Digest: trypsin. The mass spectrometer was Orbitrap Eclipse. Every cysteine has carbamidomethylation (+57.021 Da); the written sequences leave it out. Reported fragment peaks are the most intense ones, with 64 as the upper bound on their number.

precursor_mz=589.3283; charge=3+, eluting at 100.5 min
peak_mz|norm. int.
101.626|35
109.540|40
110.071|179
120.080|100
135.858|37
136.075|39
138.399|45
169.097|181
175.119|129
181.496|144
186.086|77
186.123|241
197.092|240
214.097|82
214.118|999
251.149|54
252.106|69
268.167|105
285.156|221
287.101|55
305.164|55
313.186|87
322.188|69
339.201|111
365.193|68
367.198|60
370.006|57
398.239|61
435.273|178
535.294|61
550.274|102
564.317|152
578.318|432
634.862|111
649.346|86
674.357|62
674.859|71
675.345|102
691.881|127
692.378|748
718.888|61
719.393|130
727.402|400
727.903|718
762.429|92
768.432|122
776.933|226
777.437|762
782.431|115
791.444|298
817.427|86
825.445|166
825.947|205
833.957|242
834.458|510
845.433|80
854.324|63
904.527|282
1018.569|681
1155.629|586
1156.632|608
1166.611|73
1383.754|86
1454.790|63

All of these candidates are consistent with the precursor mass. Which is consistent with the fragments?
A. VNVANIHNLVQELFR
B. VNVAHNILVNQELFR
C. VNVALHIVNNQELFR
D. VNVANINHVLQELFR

Candidate A. b and y ions with a match: 17 for A, 12 for B, 11 for C and 15 for D.

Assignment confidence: almost certain
Fragment ions: {"214.118": "b2", "692.378": "y5", "1018.569": "y8", "1156.632": "y9 isotope", "1155.629": "y9", "578.318": "y9^2+", "727.402": "y12^2+", "791.444": "y6", "904.527": "y7", "833.957": "y14^2+", "186.123": "a2", "197.092": "b2-17", "776.933": "y13^2+", "285.156": "internal NVA", "825.947": "y14-17^2+ isotope", "110.071": "imm H", "435.273": "y3", "825.445": "y14-17^2+", "564.317": "y4", "175.119": "y1", "691.881": "y11^2+", "634.862": "y10^2+", "675.345": "y5-17", "120.080": "imm F", "313.186": "b3", "845.433": "b8-17", "186.086": "internal AN", "322.188": "y2", "365.193": "internal NIH", "674.357": "y5-18", "398.239": "internal VANI", "718.888": "y12-17^2+", "367.198": "b4-17", "305.164": "y2-17", "251.149": "internal IH"}